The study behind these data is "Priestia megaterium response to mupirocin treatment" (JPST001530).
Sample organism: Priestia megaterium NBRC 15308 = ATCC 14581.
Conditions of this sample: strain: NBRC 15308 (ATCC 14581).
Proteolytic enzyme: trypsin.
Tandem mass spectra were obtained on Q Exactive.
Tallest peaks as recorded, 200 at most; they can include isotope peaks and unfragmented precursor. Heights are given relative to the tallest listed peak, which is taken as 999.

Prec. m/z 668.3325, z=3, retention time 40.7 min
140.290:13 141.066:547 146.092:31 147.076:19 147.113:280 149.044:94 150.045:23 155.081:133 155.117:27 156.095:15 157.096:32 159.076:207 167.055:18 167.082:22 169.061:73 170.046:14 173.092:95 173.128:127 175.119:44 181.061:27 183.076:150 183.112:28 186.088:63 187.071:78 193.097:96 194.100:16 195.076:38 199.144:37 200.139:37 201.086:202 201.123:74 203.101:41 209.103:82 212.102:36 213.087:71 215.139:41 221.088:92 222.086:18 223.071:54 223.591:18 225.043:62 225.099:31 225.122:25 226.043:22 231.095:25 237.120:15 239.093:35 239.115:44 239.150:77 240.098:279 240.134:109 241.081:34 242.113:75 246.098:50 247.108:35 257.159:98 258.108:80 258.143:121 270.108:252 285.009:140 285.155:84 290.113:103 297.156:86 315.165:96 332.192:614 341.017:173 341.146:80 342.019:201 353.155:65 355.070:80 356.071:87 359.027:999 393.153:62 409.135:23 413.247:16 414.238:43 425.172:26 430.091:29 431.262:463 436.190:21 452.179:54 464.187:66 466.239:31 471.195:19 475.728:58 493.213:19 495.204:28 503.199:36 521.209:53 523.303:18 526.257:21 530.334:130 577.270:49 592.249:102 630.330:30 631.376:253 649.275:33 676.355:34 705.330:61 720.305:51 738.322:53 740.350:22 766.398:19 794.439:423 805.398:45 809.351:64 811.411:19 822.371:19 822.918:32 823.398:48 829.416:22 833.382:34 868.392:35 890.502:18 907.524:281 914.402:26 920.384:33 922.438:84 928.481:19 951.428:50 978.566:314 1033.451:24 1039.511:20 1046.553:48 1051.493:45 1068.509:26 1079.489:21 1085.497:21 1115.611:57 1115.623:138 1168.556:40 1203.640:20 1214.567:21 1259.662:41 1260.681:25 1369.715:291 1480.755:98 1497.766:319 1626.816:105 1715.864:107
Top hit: GTEAEQQGSHALYTVVGQK
Assignment confidence: 0.99
Theoretical neutral mass: 2001.9756 Da; Cleavages seen: 13 of 18; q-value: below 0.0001; Protein: Coproheme decarboxylase (chdC, A0A0B6A7I7); Location: 49-67; Taxon: Priestia megaterium; Neutral mass: 2001.976 Da; Residues the ladder does not order: G1-T2, E5-Q7, G8-S9, G17-Q18
Peak assignments: 332.19 is y3; 141.07 is b2-H2O; 431.26 is y4; 794.44 is y7; 1497.77 is y14-H2O; 978.57 is y9; 1369.72 is y13-H2O; 907.52 is y8; 147.11 is y1; 240.10 is int(EQ-H2O); 631.38 is y6; 270.11 is b3-H2O; 159.08 is b2; 201.09 is int(EA); 183.08 is int(EA-H2O); 1115.62 is y10; 530.33 is y5; 173.13 is int(TV-CO); 258.14 is y2-NH3; 1715.86 is y16; 1626.82 is y15-H2O; 257.16 is y5-NH3^2; 315.17 is y3-NH3; 173.09 is int(EA-CO); 285.16 is int(VGQ); 209.10 is int(HA); 258.11 is int(EQ); 341.15 is b4-H2O; 201.12 is int(TV); 213.09 is int(TE-H2O); 353.16 is int(GSHA); 186.09 is int(QG); 414.24 is y4-NH3; 1259.66 is y12; 203.10 is int(TE-CO); 199.14 is int(VV); 822.92 is y15^2; 157.10 is int(VG); 225.10 is int(SH); 183.11 is int(TV-H2O); 231.10 is int(TE); 890.50 is y8-NH3; 413.25 is y4-H2O